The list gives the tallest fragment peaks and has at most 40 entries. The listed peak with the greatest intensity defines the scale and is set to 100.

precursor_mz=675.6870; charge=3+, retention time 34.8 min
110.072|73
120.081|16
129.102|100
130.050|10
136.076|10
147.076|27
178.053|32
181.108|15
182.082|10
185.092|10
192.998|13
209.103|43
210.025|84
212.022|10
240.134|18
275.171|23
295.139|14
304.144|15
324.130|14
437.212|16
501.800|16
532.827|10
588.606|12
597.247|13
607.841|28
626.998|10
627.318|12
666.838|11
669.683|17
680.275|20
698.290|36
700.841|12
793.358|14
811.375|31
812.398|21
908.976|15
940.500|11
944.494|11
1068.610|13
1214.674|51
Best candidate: HADIC(cam)TLPDTEKQIKKQ (prob. 99%)
PTMs: carbamidomethylation on C5
Molecular formula: C86H145N25O29S
Mass error: +1.5 ppm
Matched intensity: 52%
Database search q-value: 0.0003
Source protein: Albumin (ALB, P02769)
Measured neutral mass: 2024.039 Da
Termini: one end was not made by the enzyme
Annotation:
110.072|73 "imm. H"
120.081|16 "unassigned"
129.102|100 "unassigned"
130.050|10 "y1-NH3"
136.076|10 "unassigned"
147.076|27 "y1"
178.053|32 "unassigned"
181.108|15 "a2"
182.082|10 "unassigned"
185.092|10 "unassigned"
192.998|13 "unassigned"
209.103|43 "b2"
210.025|84 "unassigned"
212.022|10 "unassigned"
240.134|18 "unassigned"
275.171|23 "y2"
295.139|14 "unassigned"
304.144|15 "unassigned"
324.130|14 "b3"
437.212|16 "b4"
501.800|16 "y8^2+"
532.827|10 "unassigned"
588.606|12 "unassigned"
597.247|13 "b5"
607.841|28 "y10^2+"
626.998|10 "unassigned"
627.318|12 "unassigned"
666.838|11 "unassigned"
669.683|17 "prec-H2O^3+"
680.275|20 "b6-H2O"
698.290|36 "b6"
700.841|12 "unassigned"
793.358|14 "b7-H2O"
811.375|31 "b7"
812.398|21 "unassigned"
908.976|15 "y15^2+"
940.500|11 "unassigned"
944.494|11 "y16^2+"
1068.610|13 "unassigned"
1214.674|51 "y10"

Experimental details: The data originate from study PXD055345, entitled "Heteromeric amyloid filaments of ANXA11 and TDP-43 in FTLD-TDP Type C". The specimen is from Homo sapiens. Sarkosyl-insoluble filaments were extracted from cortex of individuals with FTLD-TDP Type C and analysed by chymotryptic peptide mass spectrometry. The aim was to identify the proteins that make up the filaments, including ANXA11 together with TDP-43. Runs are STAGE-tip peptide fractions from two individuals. Conditions of this sample: material: prefrontal cortex, sarkosyl-insoluble filament extract; clinical group: FTLD-TDP type C; extract: sarkosyl-insoluble, chymotrypsin digest; fraction: 2. Peptides were generated by digestion with chymotrypsin. Spectra were acquired by HCD fragmentation; the instrument was Q Exactive Plus.